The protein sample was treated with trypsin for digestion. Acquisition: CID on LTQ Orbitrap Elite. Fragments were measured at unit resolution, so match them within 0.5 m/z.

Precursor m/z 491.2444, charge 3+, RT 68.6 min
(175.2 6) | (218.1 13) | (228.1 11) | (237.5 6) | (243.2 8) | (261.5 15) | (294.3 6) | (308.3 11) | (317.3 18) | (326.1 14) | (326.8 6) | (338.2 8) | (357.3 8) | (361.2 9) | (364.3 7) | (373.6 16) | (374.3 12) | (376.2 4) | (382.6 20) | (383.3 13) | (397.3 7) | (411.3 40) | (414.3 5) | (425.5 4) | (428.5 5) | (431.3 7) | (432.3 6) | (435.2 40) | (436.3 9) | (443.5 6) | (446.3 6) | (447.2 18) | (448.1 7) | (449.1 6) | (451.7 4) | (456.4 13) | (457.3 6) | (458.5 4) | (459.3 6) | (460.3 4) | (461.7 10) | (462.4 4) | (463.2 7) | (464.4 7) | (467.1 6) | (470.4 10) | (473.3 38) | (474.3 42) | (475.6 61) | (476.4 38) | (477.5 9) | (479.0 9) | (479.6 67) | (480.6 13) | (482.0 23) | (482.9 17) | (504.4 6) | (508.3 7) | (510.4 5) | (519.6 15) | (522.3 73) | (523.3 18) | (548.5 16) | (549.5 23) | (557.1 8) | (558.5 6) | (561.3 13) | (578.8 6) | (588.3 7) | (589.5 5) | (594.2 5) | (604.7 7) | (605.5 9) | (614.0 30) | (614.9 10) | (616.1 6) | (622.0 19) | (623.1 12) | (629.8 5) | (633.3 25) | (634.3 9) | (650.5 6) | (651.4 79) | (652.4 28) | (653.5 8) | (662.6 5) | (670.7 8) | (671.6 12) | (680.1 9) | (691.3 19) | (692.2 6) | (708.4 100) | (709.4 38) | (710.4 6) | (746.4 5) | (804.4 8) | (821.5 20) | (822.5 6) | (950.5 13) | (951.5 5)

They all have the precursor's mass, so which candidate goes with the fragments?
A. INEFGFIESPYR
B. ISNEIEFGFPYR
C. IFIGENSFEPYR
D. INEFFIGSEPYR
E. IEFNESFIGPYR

Answer: A

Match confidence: 99%
Fragment assignments:
m/z 175.2: y1
m/z 338.2: y2
m/z 435.2: y3
m/z 522.3: y4
m/z 651.4: y5
m/z 382.6: y6²⁺
m/z 456.4: y7²⁺
m/z 680.1: y11²⁺
m/z 228.1: b2
m/z 357.3: b3
m/z 561.3: b5
m/z 708.4: b6
m/z 821.5: b7
m/z 411.3: b7²⁺
m/z 475.6: b8²⁺
m/z 519.6: b9²⁺
m/z 633.3: y5-H2O
m/z 950.5: b8 or y8-H2O
m/z 436.3: y3 isotope
m/z 523.3: y4 isotope
m/z 652.4: y5 isotope
m/z 709.4: b6 isotope
m/z 822.5: b7 isotope